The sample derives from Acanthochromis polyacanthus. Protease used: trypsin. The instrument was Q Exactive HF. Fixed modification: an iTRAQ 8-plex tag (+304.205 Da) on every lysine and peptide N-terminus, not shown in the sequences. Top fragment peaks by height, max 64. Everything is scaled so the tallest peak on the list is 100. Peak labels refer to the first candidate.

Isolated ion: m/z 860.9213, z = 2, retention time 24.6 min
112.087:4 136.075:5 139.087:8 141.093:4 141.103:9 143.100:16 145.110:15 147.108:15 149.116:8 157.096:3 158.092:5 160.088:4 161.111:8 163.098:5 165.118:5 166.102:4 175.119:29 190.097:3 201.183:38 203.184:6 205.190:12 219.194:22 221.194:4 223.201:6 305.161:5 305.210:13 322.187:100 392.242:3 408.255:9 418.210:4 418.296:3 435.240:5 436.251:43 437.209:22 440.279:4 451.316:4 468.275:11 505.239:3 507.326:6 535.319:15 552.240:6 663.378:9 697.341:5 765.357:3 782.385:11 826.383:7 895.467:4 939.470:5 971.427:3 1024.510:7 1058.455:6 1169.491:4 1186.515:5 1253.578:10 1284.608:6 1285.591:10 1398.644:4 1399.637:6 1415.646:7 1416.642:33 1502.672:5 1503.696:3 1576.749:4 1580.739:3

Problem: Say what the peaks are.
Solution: imm. R-NH3 = 112.087, imm. Y = 136.075, y1-NH3+ = 158.092, y1+ = 175.119, cleaved tag = 305.210, y3-NH3+ = 418.210, a1+ = 440.279, b1+ = 468.275, y4-NH3+ = 505.239, b4+ = 697.341, y6-NH3+ = 765.357, y6+ = 782.385, b5+ = 826.383, y7+ = 895.467, b6+ = 939.470, y8+ = 1024.510, y11+ = 1253.578

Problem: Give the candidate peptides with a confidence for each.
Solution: YGGDEIPYSPYR
ID confidence: 90%
Other contenders: none close

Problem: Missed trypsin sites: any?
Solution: There are none.

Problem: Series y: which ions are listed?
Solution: y1, y6, y7, y8 and y11.

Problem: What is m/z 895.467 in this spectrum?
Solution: The peak at m/z 895.467 belongs to y7+, i.e. the last 7 residues (IPYSPYR), charge 1+.

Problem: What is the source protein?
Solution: Filamin C, gamma b (actin binding protein 280) (A0A3Q1HD57), residues 1614 to 1625.